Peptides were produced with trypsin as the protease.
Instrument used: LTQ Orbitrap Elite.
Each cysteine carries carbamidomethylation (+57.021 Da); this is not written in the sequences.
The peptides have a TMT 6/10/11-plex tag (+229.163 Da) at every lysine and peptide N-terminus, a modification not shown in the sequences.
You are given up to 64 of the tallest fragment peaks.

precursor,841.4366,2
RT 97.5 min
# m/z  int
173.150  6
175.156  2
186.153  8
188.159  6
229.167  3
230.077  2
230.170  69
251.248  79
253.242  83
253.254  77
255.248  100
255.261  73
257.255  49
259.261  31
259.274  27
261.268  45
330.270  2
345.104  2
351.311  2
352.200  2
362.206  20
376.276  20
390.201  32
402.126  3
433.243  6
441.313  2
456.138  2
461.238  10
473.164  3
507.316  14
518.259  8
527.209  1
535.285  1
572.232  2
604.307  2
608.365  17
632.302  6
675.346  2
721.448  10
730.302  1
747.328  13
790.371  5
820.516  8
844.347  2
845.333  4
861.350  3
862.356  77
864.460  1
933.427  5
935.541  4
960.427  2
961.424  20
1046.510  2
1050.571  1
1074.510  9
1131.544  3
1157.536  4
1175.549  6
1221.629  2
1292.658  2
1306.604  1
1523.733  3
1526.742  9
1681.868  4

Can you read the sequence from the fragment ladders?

Precursor m/z = 841.4366, charge = 2+, neutral mass = 1680.859 Da.

y ions, from the C-terminus, starting at water plus a proton (19.018):
y1 376.276: +357.258 = K(+229.16)
y2 507.316: +131.040 = M
y3 608.365: +101.049 = T
y4 721.448: +113.083 = L/I
y5 820.516: +99.068 = V
y6 935.541: +115.025 = D
y7 1050.571: +115.030 = D
y9 1221.629: +171.058 = a gap that may be G + N (this step gives no order)
From the last y ion to the whole peptide (MH+): 460.24 = a gap that may be A + C(+57.02), after taking off the terminal +229.16 (this step gives no order)

For the b series, read from the N-terminus and start from a proton (1.007):
b1 390.201: +389.194 = C(+57.02) with the terminal +229.16
b2 461.238: +71.037 = A
b3 518.259: +57.021 = G
b4 632.302: +114.043 = N
b5 747.328: +115.026 = D
b6 862.356: +115.028 = D
b7 961.424: +99.068 = V
b8 1074.510: +113.086 = L/I
b9 1175.549: +101.039 = T
b10 1306.604: +131.055 = M
(MH+ - H2O) less the final b ion: 357.25 = K(+229.16)

Result: CAGNDDVITMK, 1680.858 Da (calculated). These steps cannot tell L from I.

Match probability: 99%
Assignments: 230.170 = whole tag; 345.104 = int. NDD; 362.206 = a1; 376.276 = y1; 390.201 = b1; 402.126 = int. GNDD; 433.243 = a2; 461.238 = b2; 507.316 = y2; 518.259 = b3; 604.307 = a4; 608.365 = y3; 632.302 = b4; 721.448 = y4; 730.302 = b5-NH3; 747.328 = b5; 820.516 = y5; 844.347 = b6-H2O; 845.333 = b6-NH3; 862.356 = b6; 933.427 = a7; 935.541 = y6; 961.424 = b7; 1046.510 = a8; 1050.571 = y7; 1074.510 = b8; 1157.536 = b9-H2O; 1175.549 = b9; 1221.629 = y9; 1306.604 = b10; 1681.868 = precursor